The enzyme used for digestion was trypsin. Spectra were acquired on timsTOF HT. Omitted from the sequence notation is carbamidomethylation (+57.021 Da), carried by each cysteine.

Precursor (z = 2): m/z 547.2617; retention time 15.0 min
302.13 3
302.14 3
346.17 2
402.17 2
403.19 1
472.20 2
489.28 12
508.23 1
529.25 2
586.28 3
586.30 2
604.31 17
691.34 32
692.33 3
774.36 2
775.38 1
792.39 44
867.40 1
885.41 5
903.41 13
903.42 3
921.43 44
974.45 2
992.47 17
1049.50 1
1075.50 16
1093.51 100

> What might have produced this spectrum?
TAETSN[Deamidated]GKER
Match probability: 99%
Competing matches: -

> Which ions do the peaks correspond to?
302.13 is b3; 346.17 is y6^2+; 472.20 is b5-H2O; 489.28 is y4; 586.30 is y5-H2O; 604.31 is y5; 691.34 is y6; 792.39 is y7; 903.41 is y8-H2O; 921.43 is y8; 974.45 is y9-H2O; 992.47 is y9; 1093.51 is prec

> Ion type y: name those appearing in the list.
y4, y5, y6, y7, y8 and y9.